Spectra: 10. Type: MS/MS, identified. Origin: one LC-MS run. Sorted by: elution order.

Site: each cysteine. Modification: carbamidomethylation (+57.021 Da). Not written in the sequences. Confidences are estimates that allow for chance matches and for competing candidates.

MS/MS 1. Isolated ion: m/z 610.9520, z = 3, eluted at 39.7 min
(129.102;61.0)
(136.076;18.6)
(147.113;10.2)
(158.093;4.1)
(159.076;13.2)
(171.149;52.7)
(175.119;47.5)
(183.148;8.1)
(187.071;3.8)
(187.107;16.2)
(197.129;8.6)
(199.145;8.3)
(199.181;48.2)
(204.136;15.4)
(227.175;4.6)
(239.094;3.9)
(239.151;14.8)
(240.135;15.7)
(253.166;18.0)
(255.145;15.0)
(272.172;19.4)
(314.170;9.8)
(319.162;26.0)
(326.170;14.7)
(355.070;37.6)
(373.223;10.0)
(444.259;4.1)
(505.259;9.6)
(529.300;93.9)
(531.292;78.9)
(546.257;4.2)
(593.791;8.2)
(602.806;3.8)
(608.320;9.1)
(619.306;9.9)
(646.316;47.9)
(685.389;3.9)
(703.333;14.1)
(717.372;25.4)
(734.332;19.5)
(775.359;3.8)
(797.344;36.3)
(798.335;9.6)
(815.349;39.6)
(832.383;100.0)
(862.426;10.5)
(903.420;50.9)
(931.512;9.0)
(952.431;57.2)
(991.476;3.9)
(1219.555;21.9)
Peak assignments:
- y1, 175.119
- y2, 272.172
- y3, 373.223
- y4, 444.259
- y5, 531.292
- y6, 646.316
- y7, 775.359
- y8, 832.383
- y9, 903.420
- b8, 815.349
- y1-NH3, 158.093
- y2-NH3, 255.145
- b8-H2O, 797.344
- b8-NH3, 798.335
Proposed sequence: QLESQGGDIAGEDSATPR
P(correct): 99%
Modified residues: none; Molecular formula: C73H119N23O32; Calculated monoisotopic mass: 1829.8391 Da; Precursor mass error: -2.7 ppm; Matched intensity: 40%; Bonds covered: 10 of 17; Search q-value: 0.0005

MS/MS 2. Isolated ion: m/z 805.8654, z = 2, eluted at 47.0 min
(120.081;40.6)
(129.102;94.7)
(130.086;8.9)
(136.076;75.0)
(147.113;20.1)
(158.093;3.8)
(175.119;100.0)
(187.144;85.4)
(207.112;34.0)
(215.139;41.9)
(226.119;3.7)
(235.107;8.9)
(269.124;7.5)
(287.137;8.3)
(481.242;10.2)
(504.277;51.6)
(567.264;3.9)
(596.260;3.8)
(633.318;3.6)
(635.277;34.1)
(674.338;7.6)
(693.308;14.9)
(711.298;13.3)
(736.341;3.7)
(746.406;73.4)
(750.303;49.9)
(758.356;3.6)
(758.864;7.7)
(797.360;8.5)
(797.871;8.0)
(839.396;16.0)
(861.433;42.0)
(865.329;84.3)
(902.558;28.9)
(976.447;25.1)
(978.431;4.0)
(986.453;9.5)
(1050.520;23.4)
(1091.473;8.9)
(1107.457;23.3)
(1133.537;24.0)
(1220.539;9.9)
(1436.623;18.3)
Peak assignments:
- y1, 175.119
- y4, 504.277
- y5, 633.318
- y6, 746.406
- y7, 861.433
- y8, 976.447
- y9, 1091.473
- y10, 1220.539
- b2, 235.107
- b5, 635.277
- b6, 750.303
- b7, 865.329
- b9, 1107.457
- b12, 1436.623
- y1-NH3, 158.093
- y2-NH3, 287.137
- a2, 207.112
- parent-NH3++, 797.360
- Imm-Y, 136.076
Proposed sequence: YAREDDDLESLER
P(correct): 99%
Modified residues: none; Molecular formula: C66H103N19O28; Calculated monoisotopic mass: 1609.7220 Da; Precursor mass error: -3.6 ppm; Matched intensity: 58%; Bonds covered: 9 of 12; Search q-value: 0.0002

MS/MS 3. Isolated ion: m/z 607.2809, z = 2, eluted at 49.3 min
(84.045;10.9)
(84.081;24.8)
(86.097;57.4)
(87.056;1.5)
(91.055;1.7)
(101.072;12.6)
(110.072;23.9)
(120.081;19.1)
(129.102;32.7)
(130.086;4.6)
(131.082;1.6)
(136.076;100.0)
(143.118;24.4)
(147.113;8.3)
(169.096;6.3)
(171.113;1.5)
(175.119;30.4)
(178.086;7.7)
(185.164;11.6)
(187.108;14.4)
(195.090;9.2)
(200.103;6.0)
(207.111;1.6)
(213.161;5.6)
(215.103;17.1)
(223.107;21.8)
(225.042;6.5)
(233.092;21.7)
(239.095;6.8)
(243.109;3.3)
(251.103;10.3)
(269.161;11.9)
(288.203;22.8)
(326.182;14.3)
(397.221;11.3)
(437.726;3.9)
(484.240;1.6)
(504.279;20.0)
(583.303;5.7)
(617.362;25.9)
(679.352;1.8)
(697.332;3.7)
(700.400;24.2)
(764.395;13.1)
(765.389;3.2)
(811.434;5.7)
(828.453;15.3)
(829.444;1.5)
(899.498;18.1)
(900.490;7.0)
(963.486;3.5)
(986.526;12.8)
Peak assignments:
- y2, 269.161
- y3, 326.182
- y4, 397.221
- y5, 583.303
- y6, 697.332
- b2, 215.103
- a2, 187.108
- Imm-Q-NH3, 84.045
- Imm-L/I, 86.097
- Imm-N, 87.056
- Imm-Q, 101.072
- Imm-H, 110.072
Proposed sequence: VDSSQNWAGHI
P(correct): 99%
Modified residues: none; Molecular formula: C52H76N16O18; Calculated monoisotopic mass: 1212.5523 Da; Precursor mass error: -4.2 ppm; Matched intensity: 25%; Bonds covered: 6 of 10; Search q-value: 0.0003

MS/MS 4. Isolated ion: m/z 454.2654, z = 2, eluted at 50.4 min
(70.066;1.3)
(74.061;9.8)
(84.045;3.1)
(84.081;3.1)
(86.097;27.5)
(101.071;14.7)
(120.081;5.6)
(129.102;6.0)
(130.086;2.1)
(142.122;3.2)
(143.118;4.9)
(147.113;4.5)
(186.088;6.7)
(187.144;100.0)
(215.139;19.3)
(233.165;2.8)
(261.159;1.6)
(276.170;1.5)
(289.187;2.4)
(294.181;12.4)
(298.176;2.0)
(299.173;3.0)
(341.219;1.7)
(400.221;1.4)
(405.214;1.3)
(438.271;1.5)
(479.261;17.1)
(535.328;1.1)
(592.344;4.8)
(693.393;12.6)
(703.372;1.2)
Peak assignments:
- y1, 147.113
- y2, 294.181
- y4, 479.261
- y5, 592.344
- y6, 693.393
- b2, 215.139
- y1-H2O, 129.102
- y1-NH3, 130.086
- y2-H2O, 276.170
- y3-NH3, 405.214
- b3-H2O, 298.176
- a1, 74.061
- a2, 187.144
- int. GQ, 186.088
- int. IGQ, 299.173
- int. TIGQ, 400.221
- Imm-Q-NH3, 84.045
- Imm-K-NH3, 84.081
- Imm-L/I, 86.097
- Imm-Q, 101.071
- Imm-F, 120.081
Proposed sequence: TLTIGQFK
P(correct): 99%
Modified residues: none; Molecular formula: C42H70N10O12; Calculated monoisotopic mass: 906.5175 Da; Precursor mass error: -1.3 ppm; Matched intensity: 92%; Bonds covered: 5 of 7; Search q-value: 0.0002

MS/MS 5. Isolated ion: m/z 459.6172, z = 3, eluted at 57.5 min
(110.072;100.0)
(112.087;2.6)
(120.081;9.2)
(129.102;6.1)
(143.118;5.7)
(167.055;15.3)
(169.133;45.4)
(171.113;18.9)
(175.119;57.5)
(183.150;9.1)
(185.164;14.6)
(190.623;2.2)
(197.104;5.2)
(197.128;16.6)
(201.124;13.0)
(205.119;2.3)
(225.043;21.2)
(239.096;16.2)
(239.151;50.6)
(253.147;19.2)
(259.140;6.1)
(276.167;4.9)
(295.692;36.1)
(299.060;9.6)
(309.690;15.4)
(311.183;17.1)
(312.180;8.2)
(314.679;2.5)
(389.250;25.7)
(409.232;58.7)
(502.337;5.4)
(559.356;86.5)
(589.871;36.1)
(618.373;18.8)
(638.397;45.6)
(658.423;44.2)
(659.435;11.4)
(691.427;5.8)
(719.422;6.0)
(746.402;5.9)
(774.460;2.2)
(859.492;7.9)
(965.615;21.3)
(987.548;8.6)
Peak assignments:
- y1, 175.119
- y2, 276.167
- y3, 389.250
- y4, 502.337
- y5, 559.356
- y6, 658.423
- y9, 965.615
- y11++, 589.871
- y12++, 638.397
- b7, 719.422
- y2-NH3, 259.140
- a2, 171.113
- a7, 691.427
- int. PGR, 311.183
- int. PGRPPI, 618.373
- Imm-R-NH3, 112.087
Proposed sequence: TPGRPPIVGILTR
P(correct): 99%
Modified residues: none; Molecular formula: C62H109N19O16; Calculated monoisotopic mass: 1375.8300 Da; Precursor mass error: -0.1 ppm; Matched intensity: 44%; Bonds covered: 9 of 12; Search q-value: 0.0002
Further peaks fit a co-eluting peptide: LPVIGNLHQLSLHPHR/4 at m/z 458.52, with y2 312.180, y3 409.232, y6 746.402, y7 859.492, y8 987.548

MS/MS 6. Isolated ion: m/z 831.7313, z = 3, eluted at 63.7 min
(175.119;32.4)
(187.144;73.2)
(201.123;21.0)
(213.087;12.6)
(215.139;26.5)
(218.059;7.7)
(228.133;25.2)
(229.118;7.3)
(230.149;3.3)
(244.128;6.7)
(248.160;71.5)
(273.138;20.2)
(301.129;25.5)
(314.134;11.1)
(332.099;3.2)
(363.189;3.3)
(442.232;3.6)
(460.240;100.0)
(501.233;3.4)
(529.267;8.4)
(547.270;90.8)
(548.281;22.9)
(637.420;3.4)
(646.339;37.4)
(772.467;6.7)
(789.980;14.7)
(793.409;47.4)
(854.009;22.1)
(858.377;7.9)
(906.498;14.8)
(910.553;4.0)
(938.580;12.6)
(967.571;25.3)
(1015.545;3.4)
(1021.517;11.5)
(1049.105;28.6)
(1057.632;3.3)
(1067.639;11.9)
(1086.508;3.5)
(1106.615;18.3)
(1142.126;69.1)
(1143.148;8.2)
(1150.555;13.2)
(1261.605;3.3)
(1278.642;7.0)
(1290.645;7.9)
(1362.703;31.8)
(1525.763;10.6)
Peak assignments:
- y2, 248.160
- y3, 363.189
- y4, 460.240
- y5, 547.270
- y6, 646.339
- y7, 793.409
- y8, 906.498
- y9, 1021.517
- y10, 1150.555
- b3, 228.133
- y2-H2O, 230.149
- y4-H2O, 442.232
- y5-H2O, 529.267
- y11-NH3, 1261.605
- int. LD-CO, 201.123
- int. PD, 213.087
- int. GC, 218.059
- int. LD, 229.118
- int. DK, 244.128
- int. PDT, 314.134
- int. GCN, 332.099
- int. EDKQ, 501.233
Proposed sequence: VAGCNLDIEDKQEDIFVSPDTK
P(correct): 99%
Modified residues: only the fixed ones; Molecular formula: C106H169N27O40S; Calculated monoisotopic mass: 2492.1741 Da; Precursor mass error: -0.8 ppm; Matched intensity: 50%; Bonds covered: 10 of 21; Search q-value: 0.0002

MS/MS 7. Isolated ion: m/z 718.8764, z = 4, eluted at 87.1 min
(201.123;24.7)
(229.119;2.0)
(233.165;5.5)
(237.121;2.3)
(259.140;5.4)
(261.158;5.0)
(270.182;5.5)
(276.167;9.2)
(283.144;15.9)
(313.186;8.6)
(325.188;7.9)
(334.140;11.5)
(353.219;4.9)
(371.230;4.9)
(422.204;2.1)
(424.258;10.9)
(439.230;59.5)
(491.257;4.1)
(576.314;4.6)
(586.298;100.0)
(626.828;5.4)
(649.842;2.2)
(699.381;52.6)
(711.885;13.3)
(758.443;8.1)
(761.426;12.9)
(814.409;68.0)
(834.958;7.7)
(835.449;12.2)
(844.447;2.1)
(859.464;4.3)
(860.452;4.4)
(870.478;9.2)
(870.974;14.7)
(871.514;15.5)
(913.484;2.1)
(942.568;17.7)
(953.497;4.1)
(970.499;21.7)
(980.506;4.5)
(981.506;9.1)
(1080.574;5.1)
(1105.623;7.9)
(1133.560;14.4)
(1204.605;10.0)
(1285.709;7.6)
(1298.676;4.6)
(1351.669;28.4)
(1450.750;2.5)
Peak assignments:
- y2, 276.167
- y3, 439.230
- y4, 586.298
- y5, 699.381
- y6, 814.409
- y7, 913.484
- y8, 970.499
- y9, 1133.560
- y10, 1204.605
- y11, 1351.669
- y12, 1450.750
- b3, 270.182
- b4, 371.230
- b13, 1285.709
- b14++, 711.885
- b15++, 761.426
- b16++, 834.958
- b17++, 870.478
- b19++, 980.506
- y2-NH3, 259.140
- y3-NH3, 422.204
- b4-H2O, 353.219
- b5-H2O, 424.258
- int. VT, 201.123
- int. DL, 229.119
- int. LF-CO, 233.165
- int. LF, 261.158
- int. PSK, 313.186
- b17++ M+1, 870.974
Proposed sequence: GIVTAPSKLESTTHVFAYGVDLFYTR
P(correct): 99%
Modified residues: none; Molecular formula: C133H202N32O39; Calculated monoisotopic mass: 2871.4807 Da; Precursor mass error: -1.5 ppm; Matched intensity: 78%; Bonds covered: 14 of 25; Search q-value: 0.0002

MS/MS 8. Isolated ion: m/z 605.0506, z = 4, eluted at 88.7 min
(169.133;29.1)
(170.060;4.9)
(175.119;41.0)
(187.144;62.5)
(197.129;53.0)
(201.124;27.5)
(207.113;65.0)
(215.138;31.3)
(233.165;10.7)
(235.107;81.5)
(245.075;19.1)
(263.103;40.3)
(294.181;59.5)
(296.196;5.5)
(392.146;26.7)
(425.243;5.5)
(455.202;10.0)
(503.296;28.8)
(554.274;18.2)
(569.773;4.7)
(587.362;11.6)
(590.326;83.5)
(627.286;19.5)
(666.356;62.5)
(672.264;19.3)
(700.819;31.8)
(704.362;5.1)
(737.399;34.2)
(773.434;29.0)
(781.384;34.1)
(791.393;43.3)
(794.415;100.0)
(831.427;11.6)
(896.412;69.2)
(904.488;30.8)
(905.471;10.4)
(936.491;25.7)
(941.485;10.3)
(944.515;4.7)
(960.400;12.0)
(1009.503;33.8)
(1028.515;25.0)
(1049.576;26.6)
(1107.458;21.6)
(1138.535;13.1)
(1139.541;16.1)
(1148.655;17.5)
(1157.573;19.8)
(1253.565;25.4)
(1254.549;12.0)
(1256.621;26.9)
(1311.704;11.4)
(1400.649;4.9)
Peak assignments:
- y2, 294.181
- y5, 666.356
- y6, 781.384
- y7, 896.412
- y8, 1009.503
- y9, 1138.535
- y9++, 569.773
- y10, 1253.565
- y10++, 627.286
- y11++, 700.819
- b2, 201.124
- b7, 791.393
- int. FDE, 392.146
- y9 M+1, 1139.541
Proposed sequence: ISKEEFGLIFDELDDTRDFK
P(correct): 99%
Modified residues: none; Molecular formula: C109H165N25O37; Calculated monoisotopic mass: 2416.1798 Da; Precursor mass error: -2.7 ppm; Matched intensity: 31%; Bonds covered: 10 of 19; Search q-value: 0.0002

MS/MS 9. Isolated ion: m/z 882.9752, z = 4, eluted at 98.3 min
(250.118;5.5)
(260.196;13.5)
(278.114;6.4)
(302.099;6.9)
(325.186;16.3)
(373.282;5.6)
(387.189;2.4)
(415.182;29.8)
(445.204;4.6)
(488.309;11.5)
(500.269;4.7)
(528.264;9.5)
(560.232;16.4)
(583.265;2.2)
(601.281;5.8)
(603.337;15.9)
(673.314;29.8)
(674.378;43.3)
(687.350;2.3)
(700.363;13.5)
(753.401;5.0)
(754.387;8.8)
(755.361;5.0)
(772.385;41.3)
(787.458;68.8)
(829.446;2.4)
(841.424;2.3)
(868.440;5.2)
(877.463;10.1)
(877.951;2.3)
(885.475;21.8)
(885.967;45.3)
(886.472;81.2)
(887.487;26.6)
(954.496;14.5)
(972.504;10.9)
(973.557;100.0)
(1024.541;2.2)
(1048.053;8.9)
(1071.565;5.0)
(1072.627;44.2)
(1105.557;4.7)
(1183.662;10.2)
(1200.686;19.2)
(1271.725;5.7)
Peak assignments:
- y2, 260.196
- y3, 373.282
- y4, 488.309
- y5, 603.337
- y6, 674.378
- y7, 787.458
- y9, 973.557
- y10, 1072.627
- y11, 1200.686
- y12, 1271.725
- b4, 445.204
- b5, 560.232
- b6, 673.314
- b7, 772.385
- b8, 885.475
- b9, 972.504
- b10, 1071.565
- b16++, 885.967
- b19++, 1048.053
- b20+++, 753.401
- y11-NH3, 1183.662
- b7-NH3, 755.361
- b8-NH3, 868.440
- b9-H2O, 954.496
- b16-NH3++, 877.463
- int. NY-CO, 250.118
- int. NY, 278.114
- int. ADD, 302.099
- int. NPL, 325.186
- int. LADD, 415.182
- int. PLNYAQ, 687.350
- b16++ M+1, 886.472
Proposed sequence: DSKNDIVLSVTELNKNPLNYAQVSVLADDILK
P(correct): 99%
Modified residues: none; Molecular formula: C155H258N40O53; Calculated monoisotopic mass: 3527.8723 Da; Precursor mass error: -0.2 ppm; Matched intensity: 89%; Bonds covered: 19 of 31; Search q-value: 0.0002

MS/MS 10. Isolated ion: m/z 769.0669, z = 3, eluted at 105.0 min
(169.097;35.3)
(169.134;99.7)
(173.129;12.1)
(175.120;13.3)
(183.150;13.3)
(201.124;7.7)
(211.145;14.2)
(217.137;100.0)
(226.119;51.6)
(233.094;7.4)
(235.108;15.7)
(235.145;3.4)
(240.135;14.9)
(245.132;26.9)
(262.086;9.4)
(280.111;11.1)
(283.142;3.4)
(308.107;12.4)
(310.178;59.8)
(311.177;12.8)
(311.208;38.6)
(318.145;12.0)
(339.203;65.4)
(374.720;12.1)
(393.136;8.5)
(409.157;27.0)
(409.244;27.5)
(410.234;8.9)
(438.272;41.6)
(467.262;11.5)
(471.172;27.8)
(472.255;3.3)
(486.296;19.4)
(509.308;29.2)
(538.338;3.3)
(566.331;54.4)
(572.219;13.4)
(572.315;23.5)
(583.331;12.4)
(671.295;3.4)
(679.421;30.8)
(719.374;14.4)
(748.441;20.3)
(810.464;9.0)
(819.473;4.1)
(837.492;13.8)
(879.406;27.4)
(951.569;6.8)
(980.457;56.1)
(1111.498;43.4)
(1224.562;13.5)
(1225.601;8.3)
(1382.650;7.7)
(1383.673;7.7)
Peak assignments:
- y2, 310.178
- y3, 409.244
- y4, 572.315
- y5, 719.374
- y6, 879.406
- y7, 980.457
- y8, 1111.498
- y9, 1224.562
- y11, 1382.650
- b2, 245.132
- b6, 583.331
- b9, 810.464
- a2, 217.137
- int. PAG, 226.119
- int. PAGL, 339.203
- int. TCF, 409.157
- int. PAGLV, 438.272
- int. CFY, 471.172
- int. PAGLVA, 509.308
- int. TCFY, 572.219
Proposed sequence: IMPAGLVAGISALMTCFYVYK
P(correct): 99%
Modified residues: only the fixed ones; Molecular formula: C107H169N23O27S3; Calculated monoisotopic mass: 2304.1720 Da; Precursor mass error: +3.0 ppm; Matched intensity: 55%; Bonds covered: 12 of 20; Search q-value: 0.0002

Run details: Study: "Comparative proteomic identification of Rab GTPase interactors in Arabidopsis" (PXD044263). The biological material was derived from Arabidopsis thaliana. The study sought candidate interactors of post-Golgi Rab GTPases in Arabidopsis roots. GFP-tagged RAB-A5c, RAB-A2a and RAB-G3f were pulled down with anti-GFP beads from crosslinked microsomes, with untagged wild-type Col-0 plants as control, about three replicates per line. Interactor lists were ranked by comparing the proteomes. Liquid-grown seedling roots treated with NAA; DTSSP crosslinking, microsome solubilisation in CHAPS, anti-GFP magnetic bead co-IP; short SDS-PAGE, in-gel trypsin digestion; C18 nanoLC 60 min gradient, Q Exactive HF, top-12 HCD. Digestion protease: trypsin.